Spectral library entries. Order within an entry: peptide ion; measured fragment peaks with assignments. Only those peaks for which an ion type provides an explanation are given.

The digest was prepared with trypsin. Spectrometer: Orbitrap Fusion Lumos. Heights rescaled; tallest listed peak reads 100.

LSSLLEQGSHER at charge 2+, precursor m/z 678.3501
110.071 13 imm. H
173.128 16 a2
175.119 13 y1
183.111 5 b2-H2O
199.181 4 LL-CO internal
201.123 13 b2
227.176 6 LL internal
243.134 6 LE internal
270.144 48 b3-H2O
288.153 20 b3
304.162 6 y2
356.217 4 LLE internal
373.244 6 a4
383.229 11 b4-H2O
401.239 9 b4
412.688 5 y7-H2O++
441.221 6 y3
478.232 11 y8++
528.251 6 y4
534.772 4 y9++
585.273 39 y5
621.813 4 y11++
696.302 8 y6-NH3
713.332 50 y6
824.370 12 y7-H2O
842.372 100 y7
955.458 79 y8
1068.544 14 y9
1155.572 38 y10
1242.610 10 y11
1355.687 78 precursor
Confidence: confident